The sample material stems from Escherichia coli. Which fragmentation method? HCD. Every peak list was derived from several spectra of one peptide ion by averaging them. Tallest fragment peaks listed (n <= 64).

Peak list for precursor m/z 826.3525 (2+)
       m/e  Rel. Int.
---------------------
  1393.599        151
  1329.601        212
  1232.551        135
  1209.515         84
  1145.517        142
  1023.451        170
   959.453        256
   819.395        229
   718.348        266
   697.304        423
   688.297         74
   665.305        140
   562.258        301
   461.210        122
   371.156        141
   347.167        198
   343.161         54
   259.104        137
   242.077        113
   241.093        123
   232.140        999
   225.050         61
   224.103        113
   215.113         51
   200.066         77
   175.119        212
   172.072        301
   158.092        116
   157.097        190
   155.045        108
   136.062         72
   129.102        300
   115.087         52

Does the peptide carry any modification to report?
Yes, the following: oxidation on M9 and deamidation on N15.

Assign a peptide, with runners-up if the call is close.
1. NGSPSGEGM[Oxidation]TGVTNN[Deamidated]GR	0.99

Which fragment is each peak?
175.119 = y1 +R; 232.140 = y2 +G; 347.167 = y3 +N[Deamidated]; 461.210 = y4 +N; 562.258 = y5 +T; 718.348 = y7 +GV; 819.395 = y8 +T; 1023.451 = y10 +GM[Oxidation]; 1209.515 = y12 +GE; 1393.599 = y14 +PS; 697.304 = y14^2+; 172.072 = b2 +NG; 259.104 = b3 +S; 158.092 = y1-NH3; 215.113 = y2-NH3; 959.453 = y10-CH4SO; 1145.517 = y12-CH4SO; 1232.551 = y13-CH4SO; 1329.601 = y14-CH4SO; 665.305 = y14-CH4SO^2+; 688.297 = y14-H2O^2+; 155.045 = b2-NH3; 241.093 = b3-H2O; 242.077 = b3-NH3; 129.102 = int. GV-CO; 157.097 = int. GV; 371.156 = int. PSGE

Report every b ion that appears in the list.
b2 and b3.